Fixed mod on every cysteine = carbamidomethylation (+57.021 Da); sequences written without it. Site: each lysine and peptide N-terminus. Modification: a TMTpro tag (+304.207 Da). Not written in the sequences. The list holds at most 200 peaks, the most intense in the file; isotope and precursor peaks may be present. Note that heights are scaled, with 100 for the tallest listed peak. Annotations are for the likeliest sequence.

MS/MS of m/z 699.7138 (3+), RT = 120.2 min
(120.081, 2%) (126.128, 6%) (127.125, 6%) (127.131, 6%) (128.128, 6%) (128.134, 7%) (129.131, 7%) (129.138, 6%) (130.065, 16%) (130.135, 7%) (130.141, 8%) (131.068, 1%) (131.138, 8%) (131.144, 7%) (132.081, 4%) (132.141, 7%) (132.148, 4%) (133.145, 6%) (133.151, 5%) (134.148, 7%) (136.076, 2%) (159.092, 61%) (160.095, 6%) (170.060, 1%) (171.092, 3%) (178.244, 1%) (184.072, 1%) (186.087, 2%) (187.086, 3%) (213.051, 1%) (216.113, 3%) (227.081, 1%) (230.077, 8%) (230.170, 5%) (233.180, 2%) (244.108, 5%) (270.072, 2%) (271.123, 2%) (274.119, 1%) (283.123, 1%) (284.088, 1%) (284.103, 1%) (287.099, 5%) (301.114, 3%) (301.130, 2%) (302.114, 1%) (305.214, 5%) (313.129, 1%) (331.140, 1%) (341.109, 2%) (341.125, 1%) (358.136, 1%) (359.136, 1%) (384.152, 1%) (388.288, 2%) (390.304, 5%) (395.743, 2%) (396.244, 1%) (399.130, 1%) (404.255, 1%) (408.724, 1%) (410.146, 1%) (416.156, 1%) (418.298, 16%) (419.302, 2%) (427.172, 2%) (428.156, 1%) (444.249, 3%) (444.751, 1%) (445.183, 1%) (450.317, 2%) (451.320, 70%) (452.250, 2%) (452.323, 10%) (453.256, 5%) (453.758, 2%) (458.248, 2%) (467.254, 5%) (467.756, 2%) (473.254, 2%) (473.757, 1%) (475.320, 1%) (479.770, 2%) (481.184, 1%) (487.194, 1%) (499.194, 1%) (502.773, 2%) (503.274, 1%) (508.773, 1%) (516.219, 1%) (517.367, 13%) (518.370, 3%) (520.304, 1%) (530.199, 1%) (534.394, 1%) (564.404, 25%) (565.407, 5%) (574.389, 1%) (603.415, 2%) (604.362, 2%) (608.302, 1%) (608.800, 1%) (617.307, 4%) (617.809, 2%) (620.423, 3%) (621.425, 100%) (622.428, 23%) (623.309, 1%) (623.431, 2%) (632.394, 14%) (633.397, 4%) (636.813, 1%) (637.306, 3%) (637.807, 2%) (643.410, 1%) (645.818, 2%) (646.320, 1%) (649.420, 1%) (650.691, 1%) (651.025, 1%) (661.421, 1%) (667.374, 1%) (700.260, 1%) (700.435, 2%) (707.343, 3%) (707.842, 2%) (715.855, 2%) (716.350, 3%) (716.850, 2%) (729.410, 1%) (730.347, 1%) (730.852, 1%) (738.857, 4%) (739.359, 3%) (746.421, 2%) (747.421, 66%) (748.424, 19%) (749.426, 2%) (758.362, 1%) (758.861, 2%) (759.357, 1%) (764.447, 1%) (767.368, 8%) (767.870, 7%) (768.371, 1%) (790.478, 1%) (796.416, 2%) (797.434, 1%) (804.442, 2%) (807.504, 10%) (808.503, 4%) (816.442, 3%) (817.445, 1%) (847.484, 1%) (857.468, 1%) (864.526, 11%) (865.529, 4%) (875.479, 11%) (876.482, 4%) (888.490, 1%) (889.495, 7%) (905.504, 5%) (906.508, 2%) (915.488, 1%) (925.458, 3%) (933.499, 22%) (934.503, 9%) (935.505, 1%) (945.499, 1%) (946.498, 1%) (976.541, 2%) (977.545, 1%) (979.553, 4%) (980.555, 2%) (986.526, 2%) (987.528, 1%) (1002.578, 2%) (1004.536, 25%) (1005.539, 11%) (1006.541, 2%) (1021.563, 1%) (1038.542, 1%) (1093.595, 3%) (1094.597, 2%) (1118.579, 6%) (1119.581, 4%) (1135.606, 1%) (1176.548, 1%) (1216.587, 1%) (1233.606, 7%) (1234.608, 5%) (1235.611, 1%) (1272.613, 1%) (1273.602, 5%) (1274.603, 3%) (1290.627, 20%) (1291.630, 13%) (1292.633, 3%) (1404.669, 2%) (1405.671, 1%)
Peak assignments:
- reporter ion, 126.13
- reporter ion, 127.13
- reporter ion, 127.13
- reporter ion, 128.13
- reporter ion, 128.13
- reporter ion, 129.13
- reporter ion, 129.14
- reporter ion, 130.14
- reporter ion, 130.14
- reporter ion, 131.14
- reporter ion, 131.14
- reporter ion, 132.14
- reporter ion, 132.15
- reporter ion, 133.15
- reporter ion, 133.15
- reporter ion, 134.15
- imm. W, 159.09
- imm. W 13C, 160.10
- AN internal, 186.09
- GW-CO internal, 216.11
- ND internal, 230.08
- GW internal, 244.11
- DW-CO internal, 274.12
- NDG internal, 287.10
- AND internal, 301.11
- GWG internal, 301.13
- DW internal, 302.11
- cleaved tag, 305.21
- ANDG internal, 358.14
- DGW internal, 359.14
- a1, 390.30
- y4-NH3++, 395.74
- y4-NH3++ 13C, 396.24
- y4++, 404.26
- DGWG internal, 416.16
- b1, 418.30
- b1 13C, 419.30
- y1, 451.32
- y1 13C, 452.32
- DWAN internal, 487.19
- b2, 517.37
- b2 13C, 518.37
- y2, 564.40
- y2 13C, 565.41
- y3-H2O, 603.42
- y3, 621.43
- y3 13C, 622.43
- y3 13C2, 623.43
- b3, 632.39
- b3 13C, 633.40
- b4-H2O, 729.41
- b4, 747.42
- b4 13C, 748.42
- b4 13C2, 749.43
- y4-NH3, 790.48
- y4, 807.50
- y4 13C, 808.50
- y5, 864.53
- y5 13C, 865.53
- a5, 905.50
- a5 13C, 906.51
- b5-H2O, 915.49
- b5, 933.50
- b5 13C, 934.50
- b5 13C2, 935.51
- a6, 976.54
- a6 13C, 977.55
- y6, 979.55
- y6 13C, 980.56
- b6-H2O, 986.53
- b6-H2O 13C, 987.53
- b6, 1004.54
- b6 13C, 1005.54
- b6 13C2, 1006.54
- y7, 1093.60
- y7 13C, 1094.60
- b7, 1118.58
- b7 13C, 1119.58
- b8-NH3, 1216.59
- b8, 1233.61
- b8 13C, 1234.61
- b8 13C2, 1235.61
- b9-H2O, 1272.61
- b9-NH3, 1273.60
- b9-NH3 13C, 1274.60
- b9, 1290.63
- b9 13C, 1291.63
- b9 13C2, 1292.63
Assignment: IVDDWANDGWGLK (99%)
PTMs: only the fixed ones
Error: +0.4 ppm
Bonds covered: 12 of 12
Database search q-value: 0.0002
Species: Homo sapiens
Observed mass: 2096.120 Da
Order taken from the database: none

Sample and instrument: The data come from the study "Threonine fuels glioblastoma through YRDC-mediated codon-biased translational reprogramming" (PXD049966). Species of origin: Homo sapiens. The study asks how threonine and the tRNA t6A-modifying enzyme YRDC support elevated translation in glioblastoma stem cells. Proteomes of patient-derived glioblastoma stem cells grown in control or threonine-altered medium were compared using multiplexed TMTpro labelling. Sample details: strain: GSC456; material: glioblastoma stem cells; health: glioblastoma; fraction: 04. Enzymatic digestion was performed using trypsin. Instrument: Orbitrap Fusion Lumos; fragmentation: HCD.